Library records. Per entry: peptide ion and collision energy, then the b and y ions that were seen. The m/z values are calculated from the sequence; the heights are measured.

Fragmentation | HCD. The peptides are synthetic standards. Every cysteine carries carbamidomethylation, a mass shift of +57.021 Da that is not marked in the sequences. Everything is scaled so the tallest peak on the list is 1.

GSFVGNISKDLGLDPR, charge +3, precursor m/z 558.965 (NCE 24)
1175.605  0.02 [b12+]
1118.584  0.02 [b11+]
1005.500  0.13 [b10+]
890.473  0.02 [b9+]
785.415  0.04 [y7+]
765.917  0.20 [y14++]
702.362  0.04 [b14++]
692.383  0.42 [y13++]
675.346  0.02 [b7+]
670.388  0.02 [y6+]
642.849  0.85 [y12++]
614.338  0.09 [y11++]
588.306  0.03 [b12++]
559.796  0.04 [b11++]
557.304  0.43 [y5+]
503.254  0.09 [b10++]
500.775  0.06 [y9++]
500.283  0.07 [y4+]
457.259  0.02 [y8++]
448.219  0.01 [b5+]
391.198  0.10 [b4+]
387.199  0.04 [y3+]
335.698  0.01 [y6++]
292.129  0.13 [b3+]
272.172  1.00 [y2+]
250.645  0.01 [y4++]
175.119  0.02 [y1+]
145.061  0.05 [b2+]

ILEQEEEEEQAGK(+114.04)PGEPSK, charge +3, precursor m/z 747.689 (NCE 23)
1499.697  0.01 [y13+]
1328.585  0.03 [b11+]
1257.548  0.05 [b10+]
1241.612  0.02 [y11+]
1129.490  0.05 [b9+]
1112.569  0.03 [y10+]
1064.487  0.24 [y18++]
1007.945  1.00 [y17++]
1000.447  0.06 [b8+]
984.511  0.10 [y9+]
955.934  0.04 [b16++]
943.424  0.33 [y16++]
913.474  0.21 [y8+]
879.395  0.24 [y15++]
871.404  0.05 [b7+]
856.452  0.04 [y7+]
814.874  0.26 [y14++]
814.376  0.08 [b13++]
750.352  0.09 [y13++]
742.362  0.15 [b6+]
685.831  0.07 [y12++]
621.310  0.06 [y11++]
614.314  0.70 [y6+]
613.319  0.06 [b5+]
556.788  0.03 [y10++]
517.262  0.02 [y5+]
492.759  0.09 [y9++]
484.277  0.07 [b4+]
457.241  0.05 [y8++]
428.730  0.04 [y7++]
356.218  0.11 [b3+]
331.198  0.24 [y3+]
307.661  0.02 [y6++]
227.175  0.39 [b2+]
147.113  0.02 [y1+]

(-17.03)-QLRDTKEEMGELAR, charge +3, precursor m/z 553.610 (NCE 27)
983.479  0.03 [b8+]
934.430  0.20 [y8+]
854.437  0.05 [b7+]
805.387  0.31 [y7+]
742.856  0.02 [b13++]
725.394  0.26 [b6+]
707.338  0.03 [b12++]
676.345  0.50 [y6+]
650.796  0.07 [b11++]
639.803  0.02 [y11++]
597.299  0.26 [b5+]
586.274  0.05 [b10++]
582.290  0.48 [y10++]
557.763  0.30 [b9++]
545.304  1.00 [y5+]
531.766  0.05 [y9++]
496.251  0.50 [b4+]
492.243  0.43 [b8++]
488.283  0.12 [y4+]
467.719  0.02 [y8++]
427.722  0.33 [b7++]
403.197  0.02 [y7++]
381.224  0.02 [b3+]
363.201  0.07 [b6++]
359.240  0.18 [y3+]
338.676  0.07 [y6++]
273.156  0.01 [y5++]
246.156  0.07 [y2+]
225.123  0.01 [b2+]
175.119  0.09 [y1+]

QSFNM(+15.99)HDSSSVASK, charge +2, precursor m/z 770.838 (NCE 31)
1178.511  0.13 [y11+]
1137.427  0.08 [b10+]
1064.468  0.11 [y10+]
917.432  0.71 [y9+]
780.373  0.53 [y8+]
761.304  0.13 [b6+]
706.809  0.24 [y13++]
665.346  0.47 [y7+]
663.293  0.32 [y12++]
589.759  0.08 [y11++]
578.314  0.08 [y6+]
532.737  0.08 [y10++]
404.250  0.11 [y4+]
305.182  0.82 [y3+]
234.145  1.00 [y2+]
216.098  0.11 [b2+]
147.113  0.42 [y1+]

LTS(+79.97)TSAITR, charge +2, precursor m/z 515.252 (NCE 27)
916.414  0.23 [y8+]
815.366  1.00 [y7+]
648.367  0.45 [y6+]
547.320  0.59 [y5+]
460.288  0.30 [y4+]
458.710  0.44 [y8++]
389.251  0.16 [y3+]
382.137  0.08 [b3+]
276.167  0.20 [y2+]
215.139  0.64 [b2+]
175.119  0.16 [y1+]

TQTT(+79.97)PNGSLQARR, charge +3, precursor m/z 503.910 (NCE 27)
704.838  0.01 [y12++]
640.809  0.49 [y11++]
590.285  0.04 [y10++]
499.778  1.00 [y9++]
451.252  0.03 [y8++]
394.230  0.03 [y7++]
331.161  0.03 [b3+]
230.114  0.38 [b2+]
175.119  0.04 [y1+]

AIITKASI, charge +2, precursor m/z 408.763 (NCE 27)
745.482  0.01 [y7+]
685.424  0.02 [b7+]
632.398  1.00 [y6+]
519.314  0.62 [y5+]
418.266  0.26 [y4+]
373.245  0.01 [y7++]
316.703  0.09 [y6++]
298.213  0.02 [b3+]
219.134  0.02 [y2+]
185.128  0.45 [b2+]
132.102  0.03 [y1+]

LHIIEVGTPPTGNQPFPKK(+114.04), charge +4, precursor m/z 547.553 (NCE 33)
1227.648  0.02 [y10+]
1130.595  0.05 [y9+]
1029.548  0.04 [y8+]
863.499  0.20 [b8+]
858.483  0.03 [y6+]
762.451  0.29 [b7+]
730.425  0.52 [y5+]
705.429  0.23 [b6+]
665.362  0.03 [b13++]
662.854  0.61 [y11++]
633.372  0.11 [y4+]
614.328  0.30 [y10++]
606.361  0.54 [b5+]
565.801  0.03 [y9++]
515.277  0.02 [y8++]
486.303  1.00 [y3+]
477.318  0.17 [b4+]
442.238  0.05 [y11+++]
432.253  0.04 [b8++]
389.251  0.11 [y2+]
381.729  0.03 [b7++]
365.716  0.08 [y5++]
364.234  0.45 [b3+]
261.156  0.27 [y1+]
251.150  0.51 [b2+]
131.081  0.03 [y1++]

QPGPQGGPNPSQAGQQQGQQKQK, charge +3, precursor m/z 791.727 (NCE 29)
1540.783  0.02 [y14+]
1356.698  0.02 [y12+]
1228.639  0.11 [y11+]
1157.602  0.16 [y10+]
1114.034  0.02 [b22++]
1100.581  0.03 [y9+]
1074.531  0.23 [y21++]
1046.020  0.09 [y20++]
997.494  0.04 [y19++]
972.522  0.06 [y8+]
933.464  1.00 [y18++]
904.954  0.42 [y17++]
876.443  0.53 [y16++]
844.464  0.06 [y7+]
833.390  0.11 [b9+]
827.916  0.02 [y15++]
770.895  0.58 [y14++]
722.369  0.02 [y13++]
716.405  0.15 [y6+]
678.853  0.03 [y12++]
614.823  0.13 [y11++]
579.305  0.14 [y10++]
550.794  0.02 [y9++]
531.325  0.06 [y4+]
508.251  0.02 [b5+]
486.765  0.04 [y8++]
422.735  0.02 [y7++]
403.266  0.04 [y3+]
380.193  0.21 [b4+]
283.140  0.26 [b3+]
275.171  0.07 [y2+]
226.119  0.11 [b2+]
147.113  0.05 [y1+]

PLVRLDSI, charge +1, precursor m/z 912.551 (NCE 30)
781.457  0.10 [b7+]
694.425  1.00 [b6+]
579.398  0.04 [b5+]
466.314  0.23 [b4+]
310.213  0.08 [b3+]
211.144  0.11 [b2+]